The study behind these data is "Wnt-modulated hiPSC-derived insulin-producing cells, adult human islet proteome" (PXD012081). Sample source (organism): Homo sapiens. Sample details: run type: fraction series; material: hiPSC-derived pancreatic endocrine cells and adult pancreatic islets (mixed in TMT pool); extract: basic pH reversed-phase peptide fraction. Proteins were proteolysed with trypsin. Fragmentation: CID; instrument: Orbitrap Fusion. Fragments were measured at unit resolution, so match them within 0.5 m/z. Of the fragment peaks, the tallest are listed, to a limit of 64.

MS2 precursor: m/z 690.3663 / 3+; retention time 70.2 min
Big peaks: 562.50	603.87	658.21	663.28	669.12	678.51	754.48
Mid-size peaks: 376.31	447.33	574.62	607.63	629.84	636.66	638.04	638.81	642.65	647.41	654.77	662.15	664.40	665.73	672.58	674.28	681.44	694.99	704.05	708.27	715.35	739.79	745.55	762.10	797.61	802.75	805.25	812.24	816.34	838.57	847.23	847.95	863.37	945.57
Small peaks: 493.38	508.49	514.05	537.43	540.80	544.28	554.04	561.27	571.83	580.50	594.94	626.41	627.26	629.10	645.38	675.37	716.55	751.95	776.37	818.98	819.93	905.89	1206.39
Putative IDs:
#1 [+229.1629]-IN[+0.9840]GTVTENM[+15.9949]SLTDAK[+229.1629]: good, 90%
Elemental formula: C81[13C]8H151N19[15N]2O32S; Theoretical neutral mass: 2068.0764 Da; Mass error: +0.3 ppm; Matched intensity: 47%; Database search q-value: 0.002; Observed mass: 2068.077 Da; Residues whose order the peaks leave open: I1-V5, N8-M9
Fragment matches: y1 (376.31); y2 (447.33); y3-18 (544.28); y8-18(2+) (554.04); y3 (562.50); b9-18(2+) (594.94); b9(2+) (603.87); y9(2+) (627.26); y4-18 (645.38); b10(2+) (647.41); y4 (663.28); y4 isotope (664.40); b11-18(2+) (694.99); b11(2+) (704.05); b5 (715.35); b5 isotope (716.55); b12-18(2+) (745.55); b12(2+) (754.48); y5 (776.37); y13-18(2+) (797.61); b13(2+) (812.24); b6 (816.34); b14-18(2+) (838.57); y6 (863.37); b7 (945.57)